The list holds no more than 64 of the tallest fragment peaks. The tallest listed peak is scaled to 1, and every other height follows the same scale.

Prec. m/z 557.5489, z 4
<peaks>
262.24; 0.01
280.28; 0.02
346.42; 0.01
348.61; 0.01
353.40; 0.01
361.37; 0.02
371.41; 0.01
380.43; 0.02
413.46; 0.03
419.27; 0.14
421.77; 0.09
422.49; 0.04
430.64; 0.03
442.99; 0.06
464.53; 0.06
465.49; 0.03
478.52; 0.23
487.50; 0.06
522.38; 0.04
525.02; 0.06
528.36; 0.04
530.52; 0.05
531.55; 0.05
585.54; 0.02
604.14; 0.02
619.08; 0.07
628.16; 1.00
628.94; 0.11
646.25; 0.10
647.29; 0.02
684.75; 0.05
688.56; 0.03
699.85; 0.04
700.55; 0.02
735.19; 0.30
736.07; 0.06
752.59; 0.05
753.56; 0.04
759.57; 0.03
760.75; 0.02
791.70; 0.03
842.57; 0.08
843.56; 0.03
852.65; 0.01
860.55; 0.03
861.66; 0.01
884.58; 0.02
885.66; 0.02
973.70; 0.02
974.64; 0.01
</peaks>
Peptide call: RSSSDLITLPATTPPC(cam)PTK(cam)K
Assignment confidence: very weak
Observed mass: 2226.166 Da
Peak identities: y4+ 530.52, y11++ 628.16, y11+++ 419.27, y13++ 735.19, y14++ 791.70, b6+ 646.25, b7+ 759.57, b8+ 860.55, b8-H2O+ 842.57, b8-H2O++ 421.77, b9-H2O++ 478.52, b6+ isotope 647.29, b7+ isotope 760.75, b8-H2O+ isotope 843.56, b8+ isotope 861.66

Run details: Sample: Homo sapiens. Recorded for this sample: strain: MDA-MB-231; material: cells; extract: avidin pulldown of biotinylated proteins. Enzyme used for proteolysis: trypsin. Spectra from LTQ Orbitrap Velos. Fragment m/z values are accurate only to about 0.5.